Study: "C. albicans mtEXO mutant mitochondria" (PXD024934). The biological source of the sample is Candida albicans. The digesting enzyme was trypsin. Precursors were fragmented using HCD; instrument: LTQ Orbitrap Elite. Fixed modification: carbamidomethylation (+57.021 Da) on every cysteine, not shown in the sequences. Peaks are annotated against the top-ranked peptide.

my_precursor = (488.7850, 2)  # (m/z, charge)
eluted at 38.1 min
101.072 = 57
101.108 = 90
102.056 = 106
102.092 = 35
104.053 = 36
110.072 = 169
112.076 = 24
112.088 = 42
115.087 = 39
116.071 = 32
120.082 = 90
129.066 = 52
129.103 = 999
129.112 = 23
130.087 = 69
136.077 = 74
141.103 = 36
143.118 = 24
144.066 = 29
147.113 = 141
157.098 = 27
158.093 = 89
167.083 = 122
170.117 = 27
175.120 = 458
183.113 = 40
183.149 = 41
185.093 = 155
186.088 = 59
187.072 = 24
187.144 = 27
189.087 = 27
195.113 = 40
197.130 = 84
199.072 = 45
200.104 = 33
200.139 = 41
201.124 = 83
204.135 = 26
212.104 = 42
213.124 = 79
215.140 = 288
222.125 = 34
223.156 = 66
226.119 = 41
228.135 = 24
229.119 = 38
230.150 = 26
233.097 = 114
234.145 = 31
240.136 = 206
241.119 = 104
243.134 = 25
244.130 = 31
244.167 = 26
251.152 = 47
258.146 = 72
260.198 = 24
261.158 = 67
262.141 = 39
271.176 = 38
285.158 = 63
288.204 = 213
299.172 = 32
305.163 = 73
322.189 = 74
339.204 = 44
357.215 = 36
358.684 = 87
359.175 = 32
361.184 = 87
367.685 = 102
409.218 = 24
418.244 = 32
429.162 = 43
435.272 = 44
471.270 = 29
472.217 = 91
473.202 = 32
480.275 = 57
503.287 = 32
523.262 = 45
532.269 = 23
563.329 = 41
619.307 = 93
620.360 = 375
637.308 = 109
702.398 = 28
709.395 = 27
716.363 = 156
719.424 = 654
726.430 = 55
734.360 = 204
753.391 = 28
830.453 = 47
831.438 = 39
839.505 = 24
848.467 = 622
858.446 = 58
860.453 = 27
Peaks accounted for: 101.072 is Imm-Q | 101.108 is a1 | 102.056 is Imm-E | 112.088 is Imm-R-NH3 | 120.082 is Imm-F | 158.093 is y1-NH3 | 175.120 is y1 | 230.150 is a2 | 240.136 is b2-H2O | 241.119 is b2-NH3 | 258.146 is b2 | 285.158 is int. VGQ | 299.172 is int. GQI | 305.163 is y2-NH3 | 322.189 is y2 | 339.204 is b3-H2O | 357.215 is b3 | 418.244 is y3-NH3 | 435.272 is y3 | 480.275 is prec-NH3^2 | 563.329 is y4 | 620.360 is y5 | 702.398 is y6-NH3 | 719.424 is y6 | 830.453 is y7-H2O | 831.438 is y7-NH3 | 848.467 is y7
Top candidate: KEVGQIFR
Reliability: 0.99
Mods: none
Calculated monoisotopic mass: 975.5502 Da
Matched intensity: 40%
Backbone bonds with an ion: 7 of 7
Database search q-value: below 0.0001
Protein match: Uncharacterized protein (CAALFM_C102650WA, A0A1D8PCU5)
Protein positions: 43-50
Species: Candida albicans